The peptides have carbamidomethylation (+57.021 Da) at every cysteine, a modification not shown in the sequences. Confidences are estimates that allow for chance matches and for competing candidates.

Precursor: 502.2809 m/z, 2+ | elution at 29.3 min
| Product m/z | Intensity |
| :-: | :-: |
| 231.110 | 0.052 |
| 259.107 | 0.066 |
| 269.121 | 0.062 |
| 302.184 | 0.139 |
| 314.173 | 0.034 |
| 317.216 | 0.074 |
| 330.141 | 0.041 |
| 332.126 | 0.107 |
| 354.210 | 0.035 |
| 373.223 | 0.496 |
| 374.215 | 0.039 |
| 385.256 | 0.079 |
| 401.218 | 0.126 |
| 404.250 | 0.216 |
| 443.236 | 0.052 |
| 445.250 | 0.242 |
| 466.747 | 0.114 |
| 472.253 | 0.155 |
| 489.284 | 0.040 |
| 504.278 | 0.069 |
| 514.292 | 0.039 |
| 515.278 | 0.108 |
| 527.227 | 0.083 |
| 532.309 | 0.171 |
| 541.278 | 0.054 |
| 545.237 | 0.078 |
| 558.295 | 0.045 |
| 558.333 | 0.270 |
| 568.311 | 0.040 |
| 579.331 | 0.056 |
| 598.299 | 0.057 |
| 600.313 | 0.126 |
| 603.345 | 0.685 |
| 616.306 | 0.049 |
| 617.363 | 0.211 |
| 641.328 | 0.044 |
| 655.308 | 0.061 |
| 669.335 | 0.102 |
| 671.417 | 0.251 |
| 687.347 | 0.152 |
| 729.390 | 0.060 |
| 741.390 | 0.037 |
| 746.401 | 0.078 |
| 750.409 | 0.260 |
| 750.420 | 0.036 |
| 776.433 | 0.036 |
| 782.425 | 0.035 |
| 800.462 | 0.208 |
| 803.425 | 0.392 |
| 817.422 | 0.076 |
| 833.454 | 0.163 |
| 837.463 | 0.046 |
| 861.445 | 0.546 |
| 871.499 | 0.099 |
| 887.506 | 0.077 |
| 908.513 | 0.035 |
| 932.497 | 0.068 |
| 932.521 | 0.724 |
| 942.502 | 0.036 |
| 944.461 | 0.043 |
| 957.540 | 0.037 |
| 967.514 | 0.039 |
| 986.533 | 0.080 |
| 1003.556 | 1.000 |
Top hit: AVT(-h2o)FAQSLGK [0.90]
Molecular formula: C46H74N12O13; Error: -2.6 ppm; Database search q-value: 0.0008; Order taken from the database: L8-K10
Fragment ions: 317.216 -> y3+, 404.250 -> y4+, 532.309 -> y5+, 603.345 -> y6+, 750.409 -> y7+, 833.454 -> y8+, 932.521 -> y9+, 401.218 -> b4+, 472.253 -> b5+, 600.313 -> b6+, 687.347 -> b7+, 514.292 -> y5-H2O+, 515.278 -> y5-NH3+, 669.335 -> b7-H2O+, 782.425 -> b8-H2O+, 373.223 -> a4+, 1003.556 -> parent+

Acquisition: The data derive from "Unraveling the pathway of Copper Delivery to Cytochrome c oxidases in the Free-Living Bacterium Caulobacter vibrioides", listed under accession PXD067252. The sample under study is from Caulobacter vibrioides NA1000. Conditions of this sample: strain: NA1000; material: whole cells. The protein sample was treated with trypsin for digestion. The data come from timsTOF Pro.